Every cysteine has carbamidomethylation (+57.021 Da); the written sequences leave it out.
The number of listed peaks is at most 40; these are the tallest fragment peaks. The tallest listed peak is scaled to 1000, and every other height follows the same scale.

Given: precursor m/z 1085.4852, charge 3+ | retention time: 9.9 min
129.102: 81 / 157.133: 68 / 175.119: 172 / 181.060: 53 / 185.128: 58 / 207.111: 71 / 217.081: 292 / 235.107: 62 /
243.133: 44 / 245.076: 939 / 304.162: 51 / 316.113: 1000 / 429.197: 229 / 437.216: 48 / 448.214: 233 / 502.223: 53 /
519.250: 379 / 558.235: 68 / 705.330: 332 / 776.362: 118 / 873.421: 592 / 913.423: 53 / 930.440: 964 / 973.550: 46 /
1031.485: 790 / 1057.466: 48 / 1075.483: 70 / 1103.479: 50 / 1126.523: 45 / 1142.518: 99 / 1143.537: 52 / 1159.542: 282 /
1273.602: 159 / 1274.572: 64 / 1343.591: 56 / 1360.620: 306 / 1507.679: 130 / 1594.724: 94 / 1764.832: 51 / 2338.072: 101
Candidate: DEALEDEDSKKDDGISFSNQTGPAWAGSER
Confidence: 99%
Modifications: none; Elemental formula: C135H204N38O56; Mass error: +1.7 ppm; Intensity explained: 95%; Bond coverage: 20 of 29; Measured neutral mass: 3253.434 Da; Order not shown by the fragments: D1-E2, D6-D8, S9-D13, G14-I15, G27-S28
Interpreted peaks:
- internal AL-CO, 157.133
- y1, 175.119
- internal AL, 185.128
- internal SF-CO, 207.111
- a2, 217.081
- internal SF, 235.107
- internal LE, 243.133
- b2, 245.076
- y2, 304.162
- b3, 316.113
- b4, 429.197
- y8++, 437.216
- y4, 448.214
- y5-NH3, 502.223
- y5, 519.250
- b5, 558.235
- y6, 705.330
- y7, 776.362
- y8, 873.421
- y9-NH3, 913.423
- y9, 930.440
- y10, 1031.485
- b20-H2O++, 1103.479
- y11-NH3, 1142.518
- y11, 1159.542
- y12, 1273.602
- y13-NH3, 1343.591
- y13, 1360.620
- y14, 1507.679
- y15, 1594.724
- y17, 1764.832
- y22, 2338.072

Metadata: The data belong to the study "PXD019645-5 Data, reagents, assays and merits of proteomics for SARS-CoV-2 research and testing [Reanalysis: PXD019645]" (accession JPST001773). Deep-scale proteomes of cell line models used in SARS-CoV-2 research (Calu-3, Caco-2, ACE2-transfected A549, Vero E6) and proteome changes upon viral infection of Vero E6 cells, reanalysed here. Digestion protease: trypsin. Source instrument: Orbitrap Fusion Lumos.